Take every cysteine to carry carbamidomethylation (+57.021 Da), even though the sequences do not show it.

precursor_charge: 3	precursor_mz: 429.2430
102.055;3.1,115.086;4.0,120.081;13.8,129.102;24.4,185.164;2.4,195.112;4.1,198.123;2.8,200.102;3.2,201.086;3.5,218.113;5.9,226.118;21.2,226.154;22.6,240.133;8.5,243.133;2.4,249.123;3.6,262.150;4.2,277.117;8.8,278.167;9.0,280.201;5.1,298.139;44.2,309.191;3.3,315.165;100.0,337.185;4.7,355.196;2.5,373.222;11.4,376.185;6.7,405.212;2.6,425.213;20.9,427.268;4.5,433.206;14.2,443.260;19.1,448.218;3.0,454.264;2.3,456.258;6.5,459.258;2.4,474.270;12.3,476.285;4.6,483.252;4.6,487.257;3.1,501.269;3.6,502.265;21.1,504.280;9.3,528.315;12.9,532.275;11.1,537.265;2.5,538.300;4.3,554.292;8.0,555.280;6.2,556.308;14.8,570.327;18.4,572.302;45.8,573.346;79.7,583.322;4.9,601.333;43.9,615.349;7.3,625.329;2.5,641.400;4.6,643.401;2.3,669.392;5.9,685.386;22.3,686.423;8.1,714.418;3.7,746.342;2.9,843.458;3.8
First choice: PKFEVIEKPQA (high, 99%)
Modifications: none | Elemental formula: C60H96N14O17 | Mass error: -0.5 ppm | Intensity explained: 61% | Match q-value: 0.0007 | Protein match: ATP synthase peripheral stalk subunit F6, mitochondrial (ATP5PF, P18859) | Residues whose order the peaks leave open: P1-K2, Q10-A11
Peak annotations:
y3	315.17
y5	572.30
y3-NH3	298.14
b5	601.33
b2	226.15
y6	685.39
internal PQ	226.12
b4	502.27
y4	443.26
immonium F	120.08
a4	474.27
b3	373.22
internal KFEV	504.28
internal FE	277.12
a6	686.42
y5-H2O	554.29
internal FEV	376.19
y5-NH3	555.28
y2	218.11
b5-H2O	583.32
internal EKP-H2O	337.19
internal EKPQ	483.25
b7	843.46
b6	714.42
internal FE-CO	249.12
y2-NH3	201.09
y2-H2O	200.10
immonium E	102.06
internal PQ-CO	198.12
internal KFE	405.21
internal EKP	355.20
internal IE	243.13

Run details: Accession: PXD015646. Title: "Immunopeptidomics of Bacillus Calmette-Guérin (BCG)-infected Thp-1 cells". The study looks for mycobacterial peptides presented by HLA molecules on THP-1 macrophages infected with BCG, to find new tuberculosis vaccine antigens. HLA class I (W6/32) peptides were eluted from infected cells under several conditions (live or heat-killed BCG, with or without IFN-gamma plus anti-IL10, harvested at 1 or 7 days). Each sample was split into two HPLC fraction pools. The samples were not digested with a protease. Acquisition was done on Orbitrap Fusion Lumos.